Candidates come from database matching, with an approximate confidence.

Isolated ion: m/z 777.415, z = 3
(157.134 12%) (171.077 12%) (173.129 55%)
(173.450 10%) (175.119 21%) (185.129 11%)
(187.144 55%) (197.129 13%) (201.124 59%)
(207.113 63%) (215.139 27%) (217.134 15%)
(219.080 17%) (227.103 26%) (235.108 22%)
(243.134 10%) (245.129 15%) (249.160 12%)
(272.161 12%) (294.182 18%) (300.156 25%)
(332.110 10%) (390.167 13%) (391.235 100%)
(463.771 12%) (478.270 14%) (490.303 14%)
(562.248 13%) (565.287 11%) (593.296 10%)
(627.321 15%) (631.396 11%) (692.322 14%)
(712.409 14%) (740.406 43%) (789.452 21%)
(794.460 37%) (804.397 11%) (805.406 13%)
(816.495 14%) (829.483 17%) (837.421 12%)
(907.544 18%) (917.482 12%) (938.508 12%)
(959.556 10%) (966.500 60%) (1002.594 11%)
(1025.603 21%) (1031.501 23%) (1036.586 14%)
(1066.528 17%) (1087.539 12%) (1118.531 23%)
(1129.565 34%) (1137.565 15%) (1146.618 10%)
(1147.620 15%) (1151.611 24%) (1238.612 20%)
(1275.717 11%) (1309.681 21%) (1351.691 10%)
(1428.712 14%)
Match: NAVGREIPEYLEGIGELVPFK
Confidence: highly likely, 90%
Modified residues: none | Molecular formula: C107H168N26O32 | Calculated monoisotopic mass: 2329.2318 Da | Share of listed intensity explained: 30% | Bond coverage: 10 of 20 | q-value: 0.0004 | Taxon: Fusobacterium nucleatum
Matched peaks:
294.18  y2
300.16  int(LEG)
390.17  int(PEY)
391.24  y3
490.30  y4
565.29  b10(2+)
627.32  b6
712.41  a7
740.41  b7
789.45  y7
938.51  a9
959.56  y9
966.50  b9
1129.57  b10
1428.71  b13

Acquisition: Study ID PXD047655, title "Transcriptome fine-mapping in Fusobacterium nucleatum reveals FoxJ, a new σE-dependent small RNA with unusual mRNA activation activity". Source species: Fusobacterium nucleatum subsp. nucleatum ATCC 23726. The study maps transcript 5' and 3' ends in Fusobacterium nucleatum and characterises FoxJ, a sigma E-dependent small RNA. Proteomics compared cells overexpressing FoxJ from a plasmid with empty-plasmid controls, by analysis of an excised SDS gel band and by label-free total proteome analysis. Sample details: strain: ATCC 23726; material: cells; genome: NZ_CP028109.1. Digested with trypsin. Spectra were recorded on Orbitrap Fusion using HCD fragmentation.